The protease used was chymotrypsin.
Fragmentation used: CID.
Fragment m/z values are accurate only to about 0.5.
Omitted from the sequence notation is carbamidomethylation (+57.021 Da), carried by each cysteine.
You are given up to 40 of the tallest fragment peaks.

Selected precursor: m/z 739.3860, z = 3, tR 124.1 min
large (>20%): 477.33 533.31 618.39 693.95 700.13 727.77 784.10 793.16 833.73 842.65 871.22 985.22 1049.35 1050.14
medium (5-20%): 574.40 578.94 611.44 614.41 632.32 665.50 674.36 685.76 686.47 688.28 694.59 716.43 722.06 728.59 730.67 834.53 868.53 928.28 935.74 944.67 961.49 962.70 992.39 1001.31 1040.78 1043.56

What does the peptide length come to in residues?
The peptide is 20 residues long.

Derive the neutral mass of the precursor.
It comes to 2215.136 Da, via (m/z − 1.00728) × 3.

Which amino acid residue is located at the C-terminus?
T, that is, threonine.

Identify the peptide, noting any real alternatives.
NTIDDLKDQIVDLTVGNNKT (confident)

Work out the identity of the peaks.
533.31 y5, 614.41 y6-H2O, 632.32 y6, 685.76 b12^2+, 700.13 b19^3+ or y13-H2O^2+, 716.43 y7-NH3, 784.10 b14-H2O^2+, 793.16 b14^2+, 833.73 b15-H2O^2+, 842.65 b15^2+, 871.22 b16^2+, 928.28 b17^2+, 944.67 y17^2+, 961.49 y9, 985.22 b18^2+, 1001.31 y18^2+, 1043.56 b9, 1049.35 b19^2+

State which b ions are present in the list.
b9, b12, b14, b15, b16, b17, b18 and b19.